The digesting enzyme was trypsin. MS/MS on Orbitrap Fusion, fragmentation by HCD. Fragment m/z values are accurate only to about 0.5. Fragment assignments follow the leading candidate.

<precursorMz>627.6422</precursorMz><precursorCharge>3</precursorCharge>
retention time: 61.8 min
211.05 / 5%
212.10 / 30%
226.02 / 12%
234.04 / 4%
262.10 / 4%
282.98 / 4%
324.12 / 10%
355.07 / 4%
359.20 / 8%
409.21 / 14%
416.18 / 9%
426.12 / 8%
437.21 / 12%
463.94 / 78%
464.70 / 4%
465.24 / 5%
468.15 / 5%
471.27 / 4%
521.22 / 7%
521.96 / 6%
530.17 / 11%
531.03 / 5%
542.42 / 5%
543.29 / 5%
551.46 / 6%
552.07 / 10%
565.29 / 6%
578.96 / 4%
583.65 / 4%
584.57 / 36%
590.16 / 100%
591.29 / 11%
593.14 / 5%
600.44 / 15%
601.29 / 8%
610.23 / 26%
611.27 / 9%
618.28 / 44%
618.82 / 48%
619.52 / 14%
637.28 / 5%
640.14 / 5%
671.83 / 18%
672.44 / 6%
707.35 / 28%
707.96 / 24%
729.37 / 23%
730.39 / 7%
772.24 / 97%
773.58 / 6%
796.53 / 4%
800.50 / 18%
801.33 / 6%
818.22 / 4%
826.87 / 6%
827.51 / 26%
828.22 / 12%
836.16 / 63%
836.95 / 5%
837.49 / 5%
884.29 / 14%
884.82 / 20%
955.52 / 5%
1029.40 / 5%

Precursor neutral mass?
1879.905 Da, the result of (m/z minus 1.00728) times 3.

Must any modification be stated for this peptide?
No.

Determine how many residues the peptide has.
Residue count: 16.

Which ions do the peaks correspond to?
[(542.42, "y4"), (463.94, "y7^2"), (578.96, "y9^2"), (671.83, "y11^2"), (772.24, "y13^2"), (836.16, "y14^2"), (884.82, "y15^2"), (590.16, "y15^3"), (211.05, "b2"), (468.15, "b4"), (955.52, "b9"), (707.35, "y12^2 or b7-H2O")]

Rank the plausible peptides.
LPQEASVDDLRDYFGR
Estimated probability: 99%
Could also be: none

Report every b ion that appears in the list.
b2, b4 and b9.